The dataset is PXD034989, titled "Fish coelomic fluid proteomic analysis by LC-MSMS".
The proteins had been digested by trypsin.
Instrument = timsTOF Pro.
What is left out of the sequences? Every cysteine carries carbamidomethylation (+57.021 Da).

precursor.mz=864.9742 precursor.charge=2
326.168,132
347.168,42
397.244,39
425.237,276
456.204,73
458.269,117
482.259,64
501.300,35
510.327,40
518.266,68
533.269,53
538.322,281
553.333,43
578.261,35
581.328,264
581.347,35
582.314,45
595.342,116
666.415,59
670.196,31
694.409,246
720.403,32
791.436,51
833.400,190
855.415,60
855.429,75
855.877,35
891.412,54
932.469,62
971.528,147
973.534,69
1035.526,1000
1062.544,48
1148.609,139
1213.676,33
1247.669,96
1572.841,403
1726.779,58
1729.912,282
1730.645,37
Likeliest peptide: GVPVEVIPM(+15.99)AYVPVSR [strong, 90%]
Mods: oxidation on M9; Monoisotopic mass: 1727.9280 Da; Cleavages seen: 7 of 15; Observed mass: 1727.934 Da; Residues whose order the peaks leave open: G1-V2, P3-E5, P8-M9, Y11-V12, P13-R16
Assignments: y4 = 458.269, y6 +YV = 720.403, y7 +A = 791.436, y9 +PM(+15.99) = 1035.526, y9++ = 518.266, y10 +I = 1148.609, y11 +V = 1247.669, y14 +PVE = 1572.841, b5 = 482.259, b6 +V = 581.328, b7 +I = 694.409, y9-CH4SO = 971.528, a6 = 553.333, a7 = 666.415, int PVE = 326.168, int VPVE = 425.237, int PVEVI = 538.322, int PM(+15.99)AYV = 578.261